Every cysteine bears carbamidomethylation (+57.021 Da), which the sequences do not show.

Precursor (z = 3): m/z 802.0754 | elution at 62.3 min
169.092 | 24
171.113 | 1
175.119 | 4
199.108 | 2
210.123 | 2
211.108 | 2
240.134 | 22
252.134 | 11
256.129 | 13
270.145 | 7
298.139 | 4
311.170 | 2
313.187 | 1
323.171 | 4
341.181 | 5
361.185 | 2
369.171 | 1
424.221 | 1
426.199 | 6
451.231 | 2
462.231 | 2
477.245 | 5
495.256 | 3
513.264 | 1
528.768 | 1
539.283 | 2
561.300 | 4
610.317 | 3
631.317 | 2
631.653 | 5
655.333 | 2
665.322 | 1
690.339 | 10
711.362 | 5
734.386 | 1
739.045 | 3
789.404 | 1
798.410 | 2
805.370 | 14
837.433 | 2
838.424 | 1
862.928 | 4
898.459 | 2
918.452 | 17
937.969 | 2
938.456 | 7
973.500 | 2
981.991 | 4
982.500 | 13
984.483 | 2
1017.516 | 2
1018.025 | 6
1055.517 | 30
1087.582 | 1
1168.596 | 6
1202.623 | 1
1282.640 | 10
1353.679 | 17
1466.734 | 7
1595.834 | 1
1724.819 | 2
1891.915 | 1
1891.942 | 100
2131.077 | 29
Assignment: ATTPAAPAEQLANLHLDEVTGER
Reliability: secure, 99%
Modified residues: none; Calculated monoisotopic mass: 2403.2030 Da; Bond coverage: 17 of 22; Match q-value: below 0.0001; Species: Sordaria macrospora; Neutral mass: 2403.204 Da; Specificity: one end was not made by the enzyme; Order not shown by the fragments: A1-T3, A8-Q10, G21-E22
Ions assigned: y17 1891.942, y9 1055.517, y20 2131.077, int PAA 240.134, y8 918.452, y12 1353.679, y7 805.370, b3-H2O 256.129, int TPA-H2O 252.134, y6 690.339, y11 1282.640, b10 938.456, int TPA 270.145, int PAEQ 426.199, y10 1168.596, int TPAA 341.181, y18++ 981.991, y1 175.119, int PAE 298.139, y5 561.300, b7 610.317, b6-H2O 495.256, y4 462.231, int PAEQL 539.283, y3 361.185, y17-NH3++ 937.969, y19++ 1017.516, int TP 199.108, int AAPA 311.170, b6 513.264, int QLA 313.187, b5-H2O 424.221, int TP-CO 171.113, y14-NH3++ 789.404

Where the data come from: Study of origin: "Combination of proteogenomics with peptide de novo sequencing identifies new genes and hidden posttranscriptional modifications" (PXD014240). Origin (species): Sordaria macrospora. Conditions of this sample: strain: R19027 (wild type); genotype: wild type; genome: PRJNA391581; material: mycelium; time: 7 days; medium: BMM liquid medium; method: trypsin digestion, pH 8. The proteins were cleaved with trypsin.